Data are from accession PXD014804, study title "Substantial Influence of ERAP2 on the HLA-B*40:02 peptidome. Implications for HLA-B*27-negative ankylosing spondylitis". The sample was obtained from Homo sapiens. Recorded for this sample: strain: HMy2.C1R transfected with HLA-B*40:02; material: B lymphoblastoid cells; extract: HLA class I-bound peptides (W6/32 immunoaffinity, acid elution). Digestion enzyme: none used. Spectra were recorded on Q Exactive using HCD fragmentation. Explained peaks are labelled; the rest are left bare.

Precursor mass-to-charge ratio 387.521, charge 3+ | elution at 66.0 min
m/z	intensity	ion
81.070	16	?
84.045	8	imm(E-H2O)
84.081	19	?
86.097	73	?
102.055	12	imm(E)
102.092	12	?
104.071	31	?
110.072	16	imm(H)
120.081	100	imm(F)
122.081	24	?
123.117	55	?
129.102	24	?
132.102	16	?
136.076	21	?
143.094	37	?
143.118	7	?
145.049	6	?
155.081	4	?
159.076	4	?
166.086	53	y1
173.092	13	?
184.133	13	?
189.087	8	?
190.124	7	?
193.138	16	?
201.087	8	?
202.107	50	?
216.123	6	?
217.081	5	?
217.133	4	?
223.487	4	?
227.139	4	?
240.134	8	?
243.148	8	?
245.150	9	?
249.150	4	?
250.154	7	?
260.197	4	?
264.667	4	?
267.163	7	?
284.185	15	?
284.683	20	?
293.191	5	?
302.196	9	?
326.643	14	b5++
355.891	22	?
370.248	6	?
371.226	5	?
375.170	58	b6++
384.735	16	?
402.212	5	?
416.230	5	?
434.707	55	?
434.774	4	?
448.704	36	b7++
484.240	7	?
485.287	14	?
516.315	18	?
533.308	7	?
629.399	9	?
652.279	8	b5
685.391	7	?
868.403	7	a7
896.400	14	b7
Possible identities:
  HDRNEPFVF, 95%
Modified residues: none
Elemental formula: C53H73N15O15
Species: Homo sapiens
Precursor neutral mass: 1159.541 Da